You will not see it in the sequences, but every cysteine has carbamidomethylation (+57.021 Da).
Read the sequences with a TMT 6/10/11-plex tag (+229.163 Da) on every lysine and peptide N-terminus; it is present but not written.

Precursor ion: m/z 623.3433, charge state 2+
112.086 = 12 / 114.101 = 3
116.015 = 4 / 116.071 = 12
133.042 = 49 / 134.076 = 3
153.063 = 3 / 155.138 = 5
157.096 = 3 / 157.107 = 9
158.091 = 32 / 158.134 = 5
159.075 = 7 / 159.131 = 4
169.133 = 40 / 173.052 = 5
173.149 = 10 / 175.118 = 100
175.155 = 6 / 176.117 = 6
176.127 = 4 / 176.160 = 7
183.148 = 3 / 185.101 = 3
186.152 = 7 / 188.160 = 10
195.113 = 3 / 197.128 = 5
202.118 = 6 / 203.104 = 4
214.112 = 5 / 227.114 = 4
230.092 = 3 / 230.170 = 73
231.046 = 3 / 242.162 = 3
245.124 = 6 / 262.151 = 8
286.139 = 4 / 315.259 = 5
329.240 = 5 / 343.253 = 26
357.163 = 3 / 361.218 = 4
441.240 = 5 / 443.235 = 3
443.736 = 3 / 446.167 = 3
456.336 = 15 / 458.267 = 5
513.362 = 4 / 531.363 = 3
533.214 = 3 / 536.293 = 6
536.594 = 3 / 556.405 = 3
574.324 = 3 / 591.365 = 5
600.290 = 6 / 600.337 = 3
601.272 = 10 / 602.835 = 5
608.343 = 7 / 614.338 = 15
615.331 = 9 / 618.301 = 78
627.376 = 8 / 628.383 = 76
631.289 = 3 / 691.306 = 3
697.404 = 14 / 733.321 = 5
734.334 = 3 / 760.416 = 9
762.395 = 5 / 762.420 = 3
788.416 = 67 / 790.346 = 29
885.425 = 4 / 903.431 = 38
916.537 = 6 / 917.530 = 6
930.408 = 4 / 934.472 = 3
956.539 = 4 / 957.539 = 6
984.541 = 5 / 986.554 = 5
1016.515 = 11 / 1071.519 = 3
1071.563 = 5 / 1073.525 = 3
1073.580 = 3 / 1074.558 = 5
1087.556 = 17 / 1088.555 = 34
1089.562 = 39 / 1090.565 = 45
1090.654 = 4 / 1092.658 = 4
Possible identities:
- LLGDCPVSR [99%]
PTMs: only the fixed ones
Molecular formula: C50[13C]4H93N14[15N]O16S
Matched intensity: 63%
Backbone bonds with an ion: 8 of 8
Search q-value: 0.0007
Labelled peaks:
112.09  immonium R-NH3
133.04  immonium C(cam)
157.11  y1-H2O
158.09  y1-NH3
169.13  internal PV-CO
175.12  y1
197.13  internal PV
230.17  cleaved tag
245.12  y2-NH3
262.15  y2
286.14  internal LGD
315.26  a1
343.25  b1
361.22  y3
441.24  y4-NH3
446.17  internal LGDC
456.34  b2
458.27  y4
513.36  b3
600.29  y5-H2O
601.27  y5-NH3
614.34  prec-H2O(2+)
618.30  y5
628.38  b4
733.32  y6
760.42  a5
788.42  b5
790.35  y7
885.43  y8-H2O
903.43  y8
956.54  a7
984.54  b7
1071.56  b8

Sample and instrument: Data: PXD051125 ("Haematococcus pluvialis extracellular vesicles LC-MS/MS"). Conditions of this sample: organism: Haematococcus pluvialis; material: extracellular vesicles from culture medium; treatment: high light (350 µmol/m2/s) and sodium acetate (45 mM) stress; extract: exosome protein extraction kit, tryptic peptides; method: TMT labelling, HPLC fractionation, LC-MS/MS. The peptides result from digestion with trypsin.